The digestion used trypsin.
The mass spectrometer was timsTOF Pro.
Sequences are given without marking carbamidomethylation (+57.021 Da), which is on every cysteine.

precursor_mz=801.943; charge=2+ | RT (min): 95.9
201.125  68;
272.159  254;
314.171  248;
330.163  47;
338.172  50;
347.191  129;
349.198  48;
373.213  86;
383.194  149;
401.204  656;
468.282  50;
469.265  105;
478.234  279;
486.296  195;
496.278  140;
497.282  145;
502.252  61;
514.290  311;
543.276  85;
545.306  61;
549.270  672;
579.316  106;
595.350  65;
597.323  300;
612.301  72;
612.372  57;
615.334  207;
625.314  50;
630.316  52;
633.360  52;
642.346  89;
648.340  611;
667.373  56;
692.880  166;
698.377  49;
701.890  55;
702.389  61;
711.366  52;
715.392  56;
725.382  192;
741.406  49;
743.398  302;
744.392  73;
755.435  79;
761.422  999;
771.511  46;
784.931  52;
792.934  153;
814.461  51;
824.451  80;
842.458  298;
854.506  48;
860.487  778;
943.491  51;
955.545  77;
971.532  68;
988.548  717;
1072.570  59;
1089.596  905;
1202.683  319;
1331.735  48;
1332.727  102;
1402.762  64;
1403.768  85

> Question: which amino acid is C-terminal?
Residue: lysine (K).

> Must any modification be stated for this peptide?
Modifications to report: none.

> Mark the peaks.
761.422 y(7), 1089.596 y(10), 860.487 y(8), 988.548 y(9), 549.270 y(5), 401.204 b(4), 648.340 y(6), 1202.683 y(11), 514.290 b(5), 743.398 b(7), 597.323 b(6)-H2O, 842.458 b(8), 478.234 y(4), 272.159 b(3), 314.171 LAE internal, 615.334 b(6), 486.296 a(5), 725.382 b(7)-H2O, 692.880 y(13)-H2O++, 792.934 parent-H2O++, 383.194 b(4)-H2O, 496.278 b(5)-H2O, 347.191 y(3), 1403.768 y(13) isotope, 824.451 b(8)-H2O, 955.545 b(9), 744.392 y(7)-NH3, 971.532 y(9)-NH3, 201.125 b(2), 1402.762 y(13), 702.389 y(13)++ isotope, 545.306 y(10)++, 1072.570 y(10)-NH3, 701.890 y(13)++, 1331.735 y(12), 330.163 y(3)-NH3

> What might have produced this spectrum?
SLAELTQVLVAMAEK
Chance of being right: 0.99
Close rivals: none

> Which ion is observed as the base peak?
m/z: 761.422 | Ion: y(7) | Description: the last 7 residues (LVAMAEK), charge 1+

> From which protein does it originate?
Myosin alkali light chain (B3G3Z5), residues 104 to 118 (shared; other genes: 11).